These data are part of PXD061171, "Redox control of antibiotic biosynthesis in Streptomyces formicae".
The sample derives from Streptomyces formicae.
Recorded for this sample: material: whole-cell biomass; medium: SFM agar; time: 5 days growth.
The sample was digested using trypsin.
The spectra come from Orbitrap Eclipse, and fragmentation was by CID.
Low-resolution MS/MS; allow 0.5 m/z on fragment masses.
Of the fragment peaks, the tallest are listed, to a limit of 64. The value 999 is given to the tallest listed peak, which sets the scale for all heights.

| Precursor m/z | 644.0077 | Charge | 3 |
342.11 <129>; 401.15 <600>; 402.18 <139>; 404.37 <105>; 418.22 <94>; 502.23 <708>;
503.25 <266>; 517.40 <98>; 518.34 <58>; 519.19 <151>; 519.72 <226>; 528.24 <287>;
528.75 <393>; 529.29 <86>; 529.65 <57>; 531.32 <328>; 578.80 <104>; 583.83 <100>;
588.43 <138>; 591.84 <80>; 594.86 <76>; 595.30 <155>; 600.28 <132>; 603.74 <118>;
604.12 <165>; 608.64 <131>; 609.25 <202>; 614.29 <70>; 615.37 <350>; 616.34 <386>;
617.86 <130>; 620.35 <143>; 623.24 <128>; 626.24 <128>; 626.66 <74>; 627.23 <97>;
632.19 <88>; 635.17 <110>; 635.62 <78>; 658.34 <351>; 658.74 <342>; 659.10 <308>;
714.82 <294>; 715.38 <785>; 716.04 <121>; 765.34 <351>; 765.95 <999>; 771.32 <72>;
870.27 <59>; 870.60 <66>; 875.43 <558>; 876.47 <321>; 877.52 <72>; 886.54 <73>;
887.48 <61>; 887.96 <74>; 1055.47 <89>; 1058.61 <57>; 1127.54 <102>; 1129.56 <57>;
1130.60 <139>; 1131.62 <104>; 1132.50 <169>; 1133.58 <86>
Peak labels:
- y3, 401.15
- y4, 502.23
- y5, 615.37
- y9, 1055.47
- y9^2, 528.75
- y11^2, 614.29
- b1, 404.37
- b2, 517.40
- b3, 588.43
- b6, 875.43
- b9^2, 609.25
- b10^2, 658.34
- b11^2, 714.82
- b12^2, 765.34
- y3 M+1, 402.18
- y4 M+1, 503.25
- b6 M+1, 876.47
Suggested sequence: (tmtpro)-VIADGDPEDVLTPER - 0.99
Molecular formula: C77[13C]7H137N19[15N]2O30 | Precursor mass error: -0.2 ppm | Intensity explained: 40% | From protein: Ferric hydroxamate ABC transporter, ATP-binding protein FhuC (KY5_0693c, A0A291Q1V5) | Measured neutral mass: 1929.001 Da